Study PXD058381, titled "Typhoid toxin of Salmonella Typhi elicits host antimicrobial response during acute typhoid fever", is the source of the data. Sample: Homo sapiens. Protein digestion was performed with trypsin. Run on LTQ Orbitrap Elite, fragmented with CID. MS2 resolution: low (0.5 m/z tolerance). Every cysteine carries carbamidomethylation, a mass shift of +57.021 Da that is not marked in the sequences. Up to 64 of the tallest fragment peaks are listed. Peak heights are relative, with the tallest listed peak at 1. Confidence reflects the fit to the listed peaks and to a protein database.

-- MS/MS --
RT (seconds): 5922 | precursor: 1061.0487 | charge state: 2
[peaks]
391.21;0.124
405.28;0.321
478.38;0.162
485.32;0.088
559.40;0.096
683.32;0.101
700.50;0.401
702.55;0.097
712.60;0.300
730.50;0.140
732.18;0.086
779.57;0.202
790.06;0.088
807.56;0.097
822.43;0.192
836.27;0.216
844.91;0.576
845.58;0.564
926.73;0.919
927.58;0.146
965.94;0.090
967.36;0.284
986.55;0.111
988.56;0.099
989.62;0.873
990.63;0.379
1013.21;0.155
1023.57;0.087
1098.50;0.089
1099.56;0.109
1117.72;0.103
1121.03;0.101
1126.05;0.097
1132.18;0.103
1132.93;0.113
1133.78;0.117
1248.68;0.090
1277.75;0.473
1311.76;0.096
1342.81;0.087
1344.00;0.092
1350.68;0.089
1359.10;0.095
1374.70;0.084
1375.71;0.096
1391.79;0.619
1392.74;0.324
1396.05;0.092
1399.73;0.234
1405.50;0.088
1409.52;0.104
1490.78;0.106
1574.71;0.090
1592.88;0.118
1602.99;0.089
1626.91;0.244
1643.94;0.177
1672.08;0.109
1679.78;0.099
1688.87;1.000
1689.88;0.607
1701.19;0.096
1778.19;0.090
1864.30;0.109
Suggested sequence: [+27.9949]-KIYPTVNCQPLGMISLMK (80%) / K[+27.9949]IYPTVNCQPLGMISLMK (5%)
Localization is not certain.
Peak identities for the first candidate: 391.21 -> y(3), 405.28 -> a(3), 478.38 -> y(4), 559.40 -> y(10)++, 700.50 -> b(12)++, 702.55 -> a(6), 712.60 -> b(6)-H2O, 730.50 -> b(6), 779.57 -> y(7), 844.91 -> y(15)++, 926.73 -> y(16)++, 986.55 -> b(8)-H2O, 989.62 -> y(9), 990.63 -> y(9) 13C, 1117.72 -> y(10), 1277.75 -> y(11), 1342.81 -> b(11), 1391.79 -> y(12), 1392.74 -> y(12) 13C, 1399.73 -> b(12), 1490.78 -> y(13), 1626.91 -> b(14)-NH3, 1643.94 -> b(14), 1688.87 -> y(15), 1689.88 -> y(15) 13C